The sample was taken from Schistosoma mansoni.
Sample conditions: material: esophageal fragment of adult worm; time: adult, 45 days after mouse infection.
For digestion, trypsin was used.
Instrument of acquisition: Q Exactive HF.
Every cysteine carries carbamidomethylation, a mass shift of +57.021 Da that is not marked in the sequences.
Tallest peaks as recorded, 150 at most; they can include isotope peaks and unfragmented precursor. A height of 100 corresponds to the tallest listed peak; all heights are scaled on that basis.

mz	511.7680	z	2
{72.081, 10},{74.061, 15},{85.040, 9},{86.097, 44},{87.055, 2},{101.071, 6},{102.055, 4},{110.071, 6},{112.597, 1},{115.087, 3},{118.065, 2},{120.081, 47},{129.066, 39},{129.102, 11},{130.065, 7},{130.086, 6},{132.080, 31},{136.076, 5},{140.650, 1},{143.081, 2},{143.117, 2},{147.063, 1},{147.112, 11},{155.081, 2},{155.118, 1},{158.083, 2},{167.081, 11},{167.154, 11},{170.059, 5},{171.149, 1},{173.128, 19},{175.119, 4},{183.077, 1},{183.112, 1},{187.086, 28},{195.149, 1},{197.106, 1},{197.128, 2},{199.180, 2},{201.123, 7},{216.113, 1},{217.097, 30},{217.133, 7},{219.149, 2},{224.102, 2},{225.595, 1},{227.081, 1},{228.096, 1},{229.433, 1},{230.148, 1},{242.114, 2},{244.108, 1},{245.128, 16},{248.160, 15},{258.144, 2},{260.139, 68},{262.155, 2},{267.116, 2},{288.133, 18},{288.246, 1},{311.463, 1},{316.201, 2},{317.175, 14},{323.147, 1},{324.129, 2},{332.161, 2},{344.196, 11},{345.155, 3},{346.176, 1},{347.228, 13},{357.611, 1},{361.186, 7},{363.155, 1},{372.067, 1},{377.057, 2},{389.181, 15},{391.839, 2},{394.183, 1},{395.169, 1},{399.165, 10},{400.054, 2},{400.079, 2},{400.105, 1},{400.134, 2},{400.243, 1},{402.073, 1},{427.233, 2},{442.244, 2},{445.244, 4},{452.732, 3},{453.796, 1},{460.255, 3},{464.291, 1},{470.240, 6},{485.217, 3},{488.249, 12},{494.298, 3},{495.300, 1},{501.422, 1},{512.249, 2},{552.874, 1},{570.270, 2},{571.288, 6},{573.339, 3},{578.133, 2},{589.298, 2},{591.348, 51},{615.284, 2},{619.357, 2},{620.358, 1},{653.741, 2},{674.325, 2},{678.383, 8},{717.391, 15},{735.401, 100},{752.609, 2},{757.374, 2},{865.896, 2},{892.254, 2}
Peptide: TWGSPFVTK
Estimated probability: 0.99
Molecular formula: C49H71N11O13
Explained intensity: 55%
Residues whose order the peaks leave open: T1-W2
Peak labels: 147.112 = y_1 | 248.160 = y_2 | 347.228 = y_3 | 494.298 = y_4 | 591.348 = y_5 | 678.383 = y_6 | 735.401 = y_7 | 288.133 = b_2 | 345.155 = b_3 | 129.102 = y_1-H2O | 130.086 = y_1-NH3 | 230.148 = y_2-H2O | 573.339 = y_5-H2O | 717.391 = y_7-H2O | 452.732 = y_8-NH3^2+ | 74.061 = a_1 | 260.139 = a_2 | 173.128 = internal VT-CO | 183.112 = internal VT-H2O | 201.123 = internal VT | 216.113 = internal WG-CO | 217.133 = internal PF-CO | 224.102 = internal GSP-H2O | 242.114 = internal GSP | 244.108 = internal WG | 245.128 = internal PF | 332.161 = internal SPF | 344.196 = internal PFV | 389.181 = internal GSPF | 445.244 = internal PFVT | 72.081 = imm(V) | 120.081 = imm(F) | 495.300 = y_4 M+1